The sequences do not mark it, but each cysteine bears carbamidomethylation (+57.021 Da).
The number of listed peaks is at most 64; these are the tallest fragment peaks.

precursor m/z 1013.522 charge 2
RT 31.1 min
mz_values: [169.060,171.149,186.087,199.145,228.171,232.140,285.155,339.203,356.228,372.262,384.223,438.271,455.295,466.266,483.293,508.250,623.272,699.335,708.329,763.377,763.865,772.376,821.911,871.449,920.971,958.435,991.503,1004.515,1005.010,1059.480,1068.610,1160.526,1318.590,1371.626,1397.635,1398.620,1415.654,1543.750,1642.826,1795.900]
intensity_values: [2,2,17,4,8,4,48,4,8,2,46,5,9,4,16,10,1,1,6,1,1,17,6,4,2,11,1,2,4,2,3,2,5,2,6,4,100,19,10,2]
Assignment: GQVVVKPGTTTPHTDFEGR
Certainty: very high, 99%
PTMs: none
Molecular formula: C88H140N26O29
Intensity explained: 96%
Cleavages seen: 12 of 18
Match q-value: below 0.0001
Protein match: Elongation factor Tu (tuf, A0A9R0NR97)
Protein's organism: Amycolatopsis mediterranei
Neutral mass: 2025.029 Da
Order taken from the database: G1-Q2, G8-T9, P12-T14, F16-E17, G18-R19
Peaks accounted for:
169.060 → b2-17
171.149 → VV-28 internal
186.087 → b2
199.145 → VV internal
228.171 → VK internal
232.140 → y2
285.155 → b3
356.228 → a4
384.223 → b4
455.295 → a5
466.266 → b5-17
483.293 → b5
508.250 → y4
623.272 → y5
699.335 → y13-18(2+)
708.329 → y13(2+)
763.377 → y14-18(2+)
763.865 → y14-17(2+)
772.376 → y14(2+)
821.911 → y15(2+)
871.449 → y16(2+)
920.971 → y17(2+)
958.435 → y8
1004.515 → prec-18(2+)
1005.010 → prec-17(2+)
1059.480 → y9
1068.610 → b11
1160.526 → y10
1318.590 → y12
1397.635 → y13-18
1398.620 → y13-17
1415.654 → y13
1543.750 → y14
1642.826 → y15

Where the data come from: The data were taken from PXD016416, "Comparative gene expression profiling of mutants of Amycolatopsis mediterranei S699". The sample was obtained from Amycolatopsis mediterranei S699. Recorded for this sample: material: cells. Enzyme: trypsin. The spectra were recorded on Q Exactive.